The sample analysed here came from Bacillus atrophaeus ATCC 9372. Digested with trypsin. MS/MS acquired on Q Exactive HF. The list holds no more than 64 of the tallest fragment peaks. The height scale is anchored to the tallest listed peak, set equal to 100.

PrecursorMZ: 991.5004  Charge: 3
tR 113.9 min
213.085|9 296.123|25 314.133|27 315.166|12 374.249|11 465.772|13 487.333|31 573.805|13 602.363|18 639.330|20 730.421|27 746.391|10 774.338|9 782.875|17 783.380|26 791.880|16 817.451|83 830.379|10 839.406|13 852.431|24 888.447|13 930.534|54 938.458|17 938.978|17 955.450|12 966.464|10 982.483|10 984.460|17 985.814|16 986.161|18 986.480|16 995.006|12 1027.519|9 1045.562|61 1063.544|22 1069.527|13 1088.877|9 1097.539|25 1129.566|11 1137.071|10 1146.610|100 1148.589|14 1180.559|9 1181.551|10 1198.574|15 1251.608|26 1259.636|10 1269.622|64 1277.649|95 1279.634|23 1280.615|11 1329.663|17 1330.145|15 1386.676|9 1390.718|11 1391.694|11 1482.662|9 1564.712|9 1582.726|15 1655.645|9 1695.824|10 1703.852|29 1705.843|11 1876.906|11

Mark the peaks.
y3 +AKR at 374.25, y4 +L at 487.33, y5 +D at 602.36, y6 +Q at 730.42, y7 +S at 817.45, y8 +L at 930.53, y8^2 at 465.77, y9 +D at 1045.56, y10 +T at 1146.61, y10^2 at 573.81, y11 +M at 1277.65, y11^2 at 639.33, y12 +I at 1390.72, y13^2 +T at 746.39, y15 +PD at 1703.85, y15^2 at 852.43, y18^2 +ITA at 995.01, y19^2 +H at 1063.54, y20^2 +F at 1137.07, y24^2 at 1329.66, b3 +SNL at 315.17, b9 at 984.46, b10 +I at 1097.54, b11 +T at 1198.57, b12 +A at 1269.62, b15 +PDT at 1582.73, b15^2 at 791.88, b16 +I at 1695.82, y10-17 at 1129.57, y11-18 at 1259.64, b8-17 at 830.38, b11-18 at 1180.56, b11-17 at 1181.55, b12-18 at 1251.61, b15-18 at 1564.71, b15-18^2 at 782.88, b16-18^2 at 839.41, b18-18^2 at 955.45, b20-18^2 at 1069.53, prec-17^3 at 985.81, internal PD at 213.09, internal PDT-18 at 296.12, internal PDT at 314.13, b15-18^2 13C at 783.38

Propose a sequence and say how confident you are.
SNLGNDVFHITAPDTIMTDLSQDLAKR
Probability: 0.99